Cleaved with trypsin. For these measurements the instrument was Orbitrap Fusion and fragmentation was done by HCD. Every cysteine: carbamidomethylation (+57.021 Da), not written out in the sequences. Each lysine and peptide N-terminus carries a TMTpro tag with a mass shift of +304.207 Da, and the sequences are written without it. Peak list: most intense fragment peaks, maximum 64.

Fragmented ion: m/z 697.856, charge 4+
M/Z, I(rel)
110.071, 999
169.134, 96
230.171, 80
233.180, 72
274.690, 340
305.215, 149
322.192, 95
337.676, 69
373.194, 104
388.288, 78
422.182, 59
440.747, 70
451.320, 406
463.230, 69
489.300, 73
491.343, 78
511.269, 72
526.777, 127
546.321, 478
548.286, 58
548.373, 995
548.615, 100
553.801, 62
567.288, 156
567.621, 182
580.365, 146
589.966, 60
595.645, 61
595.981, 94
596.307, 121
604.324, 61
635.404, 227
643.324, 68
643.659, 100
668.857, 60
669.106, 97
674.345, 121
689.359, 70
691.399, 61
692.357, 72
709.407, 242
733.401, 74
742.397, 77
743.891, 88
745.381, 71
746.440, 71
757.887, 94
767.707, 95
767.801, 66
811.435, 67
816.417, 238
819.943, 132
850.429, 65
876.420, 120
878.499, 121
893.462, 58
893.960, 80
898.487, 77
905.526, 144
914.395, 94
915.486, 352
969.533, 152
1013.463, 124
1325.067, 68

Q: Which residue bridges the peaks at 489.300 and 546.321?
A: It works out to 57.021, which fits glycine (G) (residue mass 57.021).

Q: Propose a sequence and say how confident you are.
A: PSGPPSAAHTPFHQS[+79.9663]PVEEK
Estimated confidence: very high

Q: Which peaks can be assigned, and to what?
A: 451.320 is y1 | 580.365 is y2 | 709.407 is y3 | 905.526 is y5 | 489.300 is b2 | 546.321 is b3 | 898.487 is b7 | 969.533 is b8 | 553.801 is b9²⁺ | 604.324 is b10²⁺ | 691.399 is y3-H2O | 742.397 is y10-H3PO4²⁺ | 850.429 is b14-NH3²⁺ | 893.462 is b15-H3PO4²⁺ | 110.071 is imm H | 305.215 is whole tag | 893.960 is b15-H3PO4²⁺ 13C

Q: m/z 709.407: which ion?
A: m/z 709.407 is y3: the last 3 residues (EEK), charge 1+.

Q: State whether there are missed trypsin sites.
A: Zero.